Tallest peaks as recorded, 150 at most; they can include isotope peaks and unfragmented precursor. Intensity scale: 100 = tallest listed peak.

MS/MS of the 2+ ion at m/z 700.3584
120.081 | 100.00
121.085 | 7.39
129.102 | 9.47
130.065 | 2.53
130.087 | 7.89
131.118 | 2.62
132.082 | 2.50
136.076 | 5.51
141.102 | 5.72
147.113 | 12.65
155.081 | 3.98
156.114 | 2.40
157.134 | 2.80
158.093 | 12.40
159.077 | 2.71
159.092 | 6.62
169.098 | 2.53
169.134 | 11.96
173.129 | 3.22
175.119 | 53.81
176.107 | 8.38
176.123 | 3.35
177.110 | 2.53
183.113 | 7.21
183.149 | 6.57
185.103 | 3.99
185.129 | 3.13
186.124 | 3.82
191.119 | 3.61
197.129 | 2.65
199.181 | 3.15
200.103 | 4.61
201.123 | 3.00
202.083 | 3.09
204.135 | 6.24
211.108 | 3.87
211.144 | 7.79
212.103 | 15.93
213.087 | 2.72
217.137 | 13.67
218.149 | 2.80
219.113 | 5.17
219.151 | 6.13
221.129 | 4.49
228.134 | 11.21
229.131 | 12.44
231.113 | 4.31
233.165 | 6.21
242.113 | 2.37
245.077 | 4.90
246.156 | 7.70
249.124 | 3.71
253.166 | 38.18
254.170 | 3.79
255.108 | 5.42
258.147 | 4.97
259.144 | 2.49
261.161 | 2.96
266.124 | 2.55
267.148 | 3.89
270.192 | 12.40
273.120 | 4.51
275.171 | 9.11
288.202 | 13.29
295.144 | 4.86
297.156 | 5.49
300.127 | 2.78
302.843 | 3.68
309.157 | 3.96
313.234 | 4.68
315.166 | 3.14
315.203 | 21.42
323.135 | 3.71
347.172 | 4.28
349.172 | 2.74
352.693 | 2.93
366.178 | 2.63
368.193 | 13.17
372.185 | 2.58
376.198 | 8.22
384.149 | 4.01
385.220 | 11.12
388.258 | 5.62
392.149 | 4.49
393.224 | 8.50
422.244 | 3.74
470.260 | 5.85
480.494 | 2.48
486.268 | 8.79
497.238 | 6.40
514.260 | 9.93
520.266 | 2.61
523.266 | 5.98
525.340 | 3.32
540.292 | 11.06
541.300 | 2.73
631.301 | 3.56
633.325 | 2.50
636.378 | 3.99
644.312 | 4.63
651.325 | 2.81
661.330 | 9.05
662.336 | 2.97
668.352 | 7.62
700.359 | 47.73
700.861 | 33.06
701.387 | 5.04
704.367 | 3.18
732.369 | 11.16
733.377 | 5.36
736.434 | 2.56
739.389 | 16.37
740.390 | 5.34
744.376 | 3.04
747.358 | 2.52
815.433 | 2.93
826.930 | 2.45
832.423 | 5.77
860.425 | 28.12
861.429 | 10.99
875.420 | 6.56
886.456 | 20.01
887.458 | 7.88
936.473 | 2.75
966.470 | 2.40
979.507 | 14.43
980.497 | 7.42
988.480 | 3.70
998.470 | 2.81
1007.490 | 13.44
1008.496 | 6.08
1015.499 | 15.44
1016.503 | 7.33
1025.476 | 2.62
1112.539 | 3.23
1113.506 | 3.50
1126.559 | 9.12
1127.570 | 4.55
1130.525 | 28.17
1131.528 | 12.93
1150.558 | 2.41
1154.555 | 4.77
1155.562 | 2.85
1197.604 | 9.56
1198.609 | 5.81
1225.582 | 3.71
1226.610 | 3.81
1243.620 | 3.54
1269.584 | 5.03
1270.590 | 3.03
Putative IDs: {"LRDEFAQFFAR": "99%"}
Modifications: none
Molecular formula: C65H94N18O17
Calculated mass: 1398.7044 Da
Cleavages seen: 9 of 10
Residues whose order the peaks leave open: L1-R2
Fragment assignments:
mz,ion
120.08,immonium F
175.12,y1
700.36,precursor^2
253.17,b2-NH3
700.86,precursor^2 13C
1130.53,y9
860.43,b7
886.46,y7
739.39,y6
1015.50,y8
1007.49,b8
368.19,b3-NH3
1131.53,y9 13C
229.13,y2-NH3
158.09,y1-NH3
270.19,b2
732.37,b6
385.22,b3
540.29,y4
861.43,b7 13C
514.26,b4
661.33,b5
486.27,a4
393.22,y3
376.20,y3-NH3
887.46,y7 13C
246.16,y2
668.35,y5
121.09,immonium F 13C
1016.50,y8 13C
497.24,b4-NH3
1008.50,b8 13C
523.27,y4-NH3
733.38,b6 13C
740.39,y6 13C
219.11,int FA
245.08,int DE
295.14,int FF
1154.56,b9
200.10,int AQ
347.17,int FAQ
267.15,int FF-CO
254.17,b2-NH3 13C
191.12,int FA-CO
1113.51,y9-NH3
176.12,y1 13C
704.37,a6
662.34,b5 13C
1155.56,b9 13C
998.47,y8-NH3
651.33,y5-NH3
541.30,y4 13C
366.18,int FFA
Probable second peptide in the scan: LMDLHHQLFVEPNPIPAK/3 at m/z 700.37, with y1 147.11, y2 218.15, y3 315.20, y5 525.34, y7 736.43, b6 747.36, b7 875.42

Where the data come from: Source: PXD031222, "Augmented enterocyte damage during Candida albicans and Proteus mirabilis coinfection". Organisms in this study: Candida albicans and Proteus mirabilis HI4320. Recorded for this sample: strain: HI4320; medium: KBM cell culture medium; treatment: none (unconditioned medium); time: 5 h. Cleavage enzyme: trypsin. Instrument = Q Exactive HF.